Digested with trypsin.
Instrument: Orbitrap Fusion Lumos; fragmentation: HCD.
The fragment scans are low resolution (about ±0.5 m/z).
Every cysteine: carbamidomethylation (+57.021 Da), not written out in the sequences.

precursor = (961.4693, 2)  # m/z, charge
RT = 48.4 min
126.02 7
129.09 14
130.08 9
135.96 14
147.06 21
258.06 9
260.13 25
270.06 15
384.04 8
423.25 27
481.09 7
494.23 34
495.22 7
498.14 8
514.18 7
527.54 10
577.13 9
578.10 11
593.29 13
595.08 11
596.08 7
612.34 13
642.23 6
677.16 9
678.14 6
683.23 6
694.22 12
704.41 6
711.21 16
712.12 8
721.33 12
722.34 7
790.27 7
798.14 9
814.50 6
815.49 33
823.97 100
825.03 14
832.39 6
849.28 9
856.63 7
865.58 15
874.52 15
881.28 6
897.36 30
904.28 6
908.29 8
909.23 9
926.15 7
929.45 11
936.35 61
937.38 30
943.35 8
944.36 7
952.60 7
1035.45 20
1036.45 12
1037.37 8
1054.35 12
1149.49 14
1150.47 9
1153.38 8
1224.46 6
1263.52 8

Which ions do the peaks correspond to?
{"y2+": 260.13, "y3+": 423.25, "y4+": 494.23, "y5+": 593.29, "y6+": 721.33, "y7+": 849.28, "y8+": 936.35, "y9+": 1035.45, "y10+": 1149.49, "y11+": 1263.52, "y15++": 823.97, "y16++": 874.52, "y1-H2O+": 129.09, "y6-NH3+": 704.41, "y7-NH3+": 832.39, "y16-H2O++": 865.58, "b3-H2O+": 258.06, "b7-NH3+": 642.23, "y1+ or a2+": 147.06, "parent-H2O++": 952.60, "Imm-Y": 135.96, "y4+ 13C": 495.22, "y6+ 13C": 722.34, "y8+ 13C": 937.38, "y9+ 13C": 1036.45, "y10+ 13C": 1150.47}

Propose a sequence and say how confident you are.
SSTPGDNNNVSQQVAYLK (prob. 99%)

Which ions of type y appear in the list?
y2, y3, y4, y5, y6, y7, y8, y9, y10, y11, y15 and y16.

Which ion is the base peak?
Peak at m/z 823.97, assigned y15++: the last 15 residues (PGDNNNVSQQVAYLK), charge 2+.

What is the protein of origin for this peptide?
Rootletin-like coiled-coil domain-containing protein (A0A913X998), residues 149 to 166.